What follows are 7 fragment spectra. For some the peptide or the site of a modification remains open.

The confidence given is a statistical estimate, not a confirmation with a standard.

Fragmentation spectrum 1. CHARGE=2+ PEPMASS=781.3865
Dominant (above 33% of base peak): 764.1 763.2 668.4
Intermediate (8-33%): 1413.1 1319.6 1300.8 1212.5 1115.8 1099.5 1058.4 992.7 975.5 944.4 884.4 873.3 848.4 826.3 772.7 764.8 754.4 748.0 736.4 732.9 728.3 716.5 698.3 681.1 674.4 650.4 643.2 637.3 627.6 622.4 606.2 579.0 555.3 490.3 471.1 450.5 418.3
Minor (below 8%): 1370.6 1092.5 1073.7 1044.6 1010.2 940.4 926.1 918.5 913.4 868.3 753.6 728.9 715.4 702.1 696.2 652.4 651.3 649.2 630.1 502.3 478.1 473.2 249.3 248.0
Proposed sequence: GQADVVQQVM[Oxidation]NQTK
Match probability: 90%
Modified residues: oxidation on M10; Theoretical neutral mass: 1560.7566 Da; Precursor mass error: +1.2 ppm; Explained intensity: 17%; Observed mass: 1560.758 Da
Peak labels:
ion	m/z
y2+	248.0
b5+	471.1
y4-NH3+	473.2
y4+	490.3
y5+	637.3
b7+	698.3
y6+	736.4
parent-H2O++	772.7
b8+	826.3
y8-NH3+	975.5
y8+	992.7
a10+	1044.6
y9-H2O+	1073.7

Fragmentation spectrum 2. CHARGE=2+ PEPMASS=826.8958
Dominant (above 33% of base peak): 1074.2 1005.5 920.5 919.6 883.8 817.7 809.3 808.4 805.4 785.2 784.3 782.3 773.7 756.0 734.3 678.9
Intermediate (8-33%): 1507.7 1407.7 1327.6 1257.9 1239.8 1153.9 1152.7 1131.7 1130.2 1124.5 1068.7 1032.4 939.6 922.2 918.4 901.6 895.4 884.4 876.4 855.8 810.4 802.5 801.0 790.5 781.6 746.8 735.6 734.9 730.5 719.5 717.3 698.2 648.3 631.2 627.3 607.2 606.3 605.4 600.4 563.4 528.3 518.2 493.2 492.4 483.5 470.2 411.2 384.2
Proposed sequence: ADQVSFSLAPDM[Oxidation]VEK
Match probability: 99%
Modified residues: oxidation on M12; Theoretical neutral mass: 1651.7763 Da; Precursor mass error: +0.4 ppm; Explained intensity: 24%; Observed mass: 1651.777 Da
Peak labels:
ion	m/z
b6+	648.3
b7-H2O+ or y6-NH3+	717.3
y6+	734.3
y7+	805.4
parent-H2O++	817.7
b9-H2O+ or y8-NH3+	901.6
y8+	918.4
b9+	919.6
y9+	1005.5
b11+	1131.7
y10+	1152.7
y11+	1239.8

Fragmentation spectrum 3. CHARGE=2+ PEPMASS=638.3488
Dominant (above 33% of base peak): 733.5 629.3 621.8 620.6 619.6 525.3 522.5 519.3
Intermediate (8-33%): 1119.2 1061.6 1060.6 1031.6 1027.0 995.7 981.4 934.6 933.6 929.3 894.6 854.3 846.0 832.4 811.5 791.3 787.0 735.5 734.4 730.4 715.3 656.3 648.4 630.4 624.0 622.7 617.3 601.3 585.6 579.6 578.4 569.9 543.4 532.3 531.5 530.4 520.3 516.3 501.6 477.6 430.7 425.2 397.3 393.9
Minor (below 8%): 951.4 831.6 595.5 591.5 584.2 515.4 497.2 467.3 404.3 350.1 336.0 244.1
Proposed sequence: TLQSILTDSAAR
Match probability: 99%
Modified residues: none; Theoretical neutral mass: 1274.6830 Da; Precursor mass error: +0.0 ppm; Explained intensity: 47%; Observed mass: 1274.683 Da
Peak labels:
ion	m/z
y4+	404.3
y9++	467.3
a5+	515.4
y5+	519.3
y5+ iso1	520.3
y10-H2O++	522.5
b5-H2O+	525.3
y10++	531.5
b5+	543.4
y6+	620.6
y6+ iso1	621.8
parent-H2O++	629.3
b6+	656.3
y7+	733.5
y7+ iso1	734.4
y9+	933.6
y10+	1061.6

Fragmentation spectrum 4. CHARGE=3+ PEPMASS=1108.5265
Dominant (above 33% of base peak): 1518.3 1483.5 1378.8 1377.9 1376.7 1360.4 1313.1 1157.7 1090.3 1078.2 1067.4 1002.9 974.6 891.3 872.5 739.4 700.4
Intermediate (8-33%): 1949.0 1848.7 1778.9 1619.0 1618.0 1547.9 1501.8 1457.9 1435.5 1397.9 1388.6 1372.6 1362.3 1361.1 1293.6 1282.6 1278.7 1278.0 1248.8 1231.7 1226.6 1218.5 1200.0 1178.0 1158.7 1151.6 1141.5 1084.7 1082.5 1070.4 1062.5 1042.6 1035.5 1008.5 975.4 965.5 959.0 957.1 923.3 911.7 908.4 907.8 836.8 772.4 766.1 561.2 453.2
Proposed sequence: VADKFNFSNEEDM[Oxidation]YAAVGYNGITALQVANR
Match probability: 90%
Modified residues: oxidation on M13; Theoretical neutral mass: 3322.5565 Da; Precursor mass error: +0.4 ppm; Explained intensity: 36%; Observed mass: 3322.558 Da
Peak labels:
ion	m/z
b5+	561.2
y6+	700.4
b13++	772.4
y8+	872.5
y17++	891.3
b17-H2O++	965.5
b17++	974.6
b18++	1002.9
y10+	1042.6
b19++	1084.7
b20++	1141.5
b22++	1226.6
b25-H2O++	1360.4
y13+	1376.7
y13+ iso1	1377.9
y14-H2O+	1457.9
b28++	1518.3
y16+	1618.0
b16+	1848.7

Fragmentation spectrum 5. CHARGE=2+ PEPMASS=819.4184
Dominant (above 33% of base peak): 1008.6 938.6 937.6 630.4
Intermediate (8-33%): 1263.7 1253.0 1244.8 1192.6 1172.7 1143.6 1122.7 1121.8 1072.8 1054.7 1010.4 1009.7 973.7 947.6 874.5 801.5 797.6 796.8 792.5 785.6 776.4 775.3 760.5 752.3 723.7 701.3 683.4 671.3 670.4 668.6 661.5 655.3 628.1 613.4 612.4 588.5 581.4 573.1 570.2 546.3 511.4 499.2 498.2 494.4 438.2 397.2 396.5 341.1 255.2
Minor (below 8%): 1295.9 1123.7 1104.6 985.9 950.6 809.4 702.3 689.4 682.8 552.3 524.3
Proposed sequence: TSDAAAIAPLFNQYR
Match probability: 45%
Alternative assignments: TSDAAALAPLFNQYR, probability 45%
Observed mass: 1636.822 Da
Peak labels, assuming the first:
ion	m/z
b7-H2O+	612.4
b7+	630.4
b8-H2O+	683.4
b8+	701.3
b8+ iso1	702.3
y7+	937.6
y8+	1008.6
y8+ iso1	1009.7
y9-NH3+	1104.6
y9+	1121.8
b12+	1172.7
y10+	1192.6
y11+	1263.7

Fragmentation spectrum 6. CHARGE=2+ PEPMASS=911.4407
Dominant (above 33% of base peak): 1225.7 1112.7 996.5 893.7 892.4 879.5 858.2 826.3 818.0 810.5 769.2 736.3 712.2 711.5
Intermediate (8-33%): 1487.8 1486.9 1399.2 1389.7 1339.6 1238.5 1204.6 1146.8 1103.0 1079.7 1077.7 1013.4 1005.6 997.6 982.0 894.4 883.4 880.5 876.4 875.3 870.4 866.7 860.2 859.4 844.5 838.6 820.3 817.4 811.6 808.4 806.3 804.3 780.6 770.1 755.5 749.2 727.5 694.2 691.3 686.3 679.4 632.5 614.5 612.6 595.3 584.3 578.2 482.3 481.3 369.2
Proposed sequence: TSFDM[Oxidation]IDGEVVQTVHK
Match probability: 99%
Modified residues: oxidation on M5; Theoretical neutral mass: 1820.8615 Da; Precursor mass error: +3.0 ppm; Explained intensity: 23%; Observed mass: 1820.867 Da
Peak labels:
ion	m/z
y12++	686.3
y6+	711.5
b7-H2O+	808.4
y7+	810.5
y7+ iso1	811.6
y14++	817.4
b7+	826.3
b15++	838.6
b8+	883.4
y9+	996.5
y9+ iso1	997.6
y13+	1486.9

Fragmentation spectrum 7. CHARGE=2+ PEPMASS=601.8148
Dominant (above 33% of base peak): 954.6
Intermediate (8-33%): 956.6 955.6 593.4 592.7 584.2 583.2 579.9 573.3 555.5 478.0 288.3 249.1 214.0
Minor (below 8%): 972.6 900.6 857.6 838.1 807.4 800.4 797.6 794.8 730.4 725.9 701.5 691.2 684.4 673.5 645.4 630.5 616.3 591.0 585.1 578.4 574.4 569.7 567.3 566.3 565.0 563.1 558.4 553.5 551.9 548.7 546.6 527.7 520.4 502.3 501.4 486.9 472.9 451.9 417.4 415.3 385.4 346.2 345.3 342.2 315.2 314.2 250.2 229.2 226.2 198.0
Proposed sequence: TM[Oxidation]PNIQVVER
Match probability: 95%
Modified residues: oxidation on M2; Theoretical neutral mass: 1201.6125 Da; Precursor mass error: +2.1 ppm; Explained intensity: 45%; Observed mass: 1201.615 Da
Peak labels:
ion	m/z
b2+	249.1
y8++	478.0
b5-H2O+	555.5
b5+	573.3
parent-H2O++	592.7
y5+	630.5
b6-NH3+	684.4
b6+	701.5
b7+	800.4
y7+	857.6
y8+	954.6
y8+ iso1	955.6

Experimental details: The specimen is from Bacillus subtilis subsp. subtilis str. 168. The enzyme used for digestion was trypsin. MS2 fragmentation method: CID. Fragments were measured at unit resolution, so match them within 0.5 m/z.